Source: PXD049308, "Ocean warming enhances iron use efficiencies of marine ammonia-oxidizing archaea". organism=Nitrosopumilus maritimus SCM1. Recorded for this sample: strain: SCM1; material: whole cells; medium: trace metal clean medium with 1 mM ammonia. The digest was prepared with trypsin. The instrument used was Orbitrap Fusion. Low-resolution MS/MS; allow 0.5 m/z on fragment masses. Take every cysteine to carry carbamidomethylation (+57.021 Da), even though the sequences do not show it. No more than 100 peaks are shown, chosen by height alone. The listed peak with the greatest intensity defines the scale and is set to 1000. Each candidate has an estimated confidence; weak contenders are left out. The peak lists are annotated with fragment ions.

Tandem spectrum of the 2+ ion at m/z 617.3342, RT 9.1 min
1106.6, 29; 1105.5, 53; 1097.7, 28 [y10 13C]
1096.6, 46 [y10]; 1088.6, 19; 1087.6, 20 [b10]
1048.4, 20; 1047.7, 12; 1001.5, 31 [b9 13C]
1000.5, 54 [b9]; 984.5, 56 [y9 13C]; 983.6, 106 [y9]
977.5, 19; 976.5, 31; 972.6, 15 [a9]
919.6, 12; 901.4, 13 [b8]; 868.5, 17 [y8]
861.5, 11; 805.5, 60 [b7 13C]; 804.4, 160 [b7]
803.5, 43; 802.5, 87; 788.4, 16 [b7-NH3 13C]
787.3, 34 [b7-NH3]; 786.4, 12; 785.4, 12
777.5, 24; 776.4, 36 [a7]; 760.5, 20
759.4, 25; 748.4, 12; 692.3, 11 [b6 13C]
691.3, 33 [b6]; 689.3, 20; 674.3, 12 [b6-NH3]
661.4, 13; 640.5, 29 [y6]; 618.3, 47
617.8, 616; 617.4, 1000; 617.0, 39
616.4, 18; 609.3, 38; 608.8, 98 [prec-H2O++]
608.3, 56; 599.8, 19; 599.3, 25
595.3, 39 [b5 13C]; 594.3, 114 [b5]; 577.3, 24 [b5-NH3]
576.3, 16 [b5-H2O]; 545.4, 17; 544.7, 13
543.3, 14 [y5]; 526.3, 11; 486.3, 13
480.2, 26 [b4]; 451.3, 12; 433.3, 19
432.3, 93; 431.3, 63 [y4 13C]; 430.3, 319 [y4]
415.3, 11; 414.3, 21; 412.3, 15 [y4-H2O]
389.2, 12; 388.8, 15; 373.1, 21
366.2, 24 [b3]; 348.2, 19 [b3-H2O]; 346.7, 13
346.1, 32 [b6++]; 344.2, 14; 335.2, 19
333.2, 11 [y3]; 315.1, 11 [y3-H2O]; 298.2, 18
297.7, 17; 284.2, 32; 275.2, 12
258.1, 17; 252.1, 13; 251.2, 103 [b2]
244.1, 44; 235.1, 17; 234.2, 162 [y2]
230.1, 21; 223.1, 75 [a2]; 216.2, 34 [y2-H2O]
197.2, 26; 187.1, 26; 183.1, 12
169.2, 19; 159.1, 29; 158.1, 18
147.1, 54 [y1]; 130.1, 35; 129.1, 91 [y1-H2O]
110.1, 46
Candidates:
1. HLDNNPIPVSK	almost certain
Modifications: none; Molecular formula: C54H88N16O17; Precursor error: +2.0 ppm; Explained intensity: 41%; Bond coverage: 10 of 10; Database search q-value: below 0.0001; From protein: Iron-containing alcohol dehydrogenase (Nmar_0161, A9A1T6); Location: 288-298; Protein's organism: Nitrosopumilus maritimus; Residues the ladder does not order: none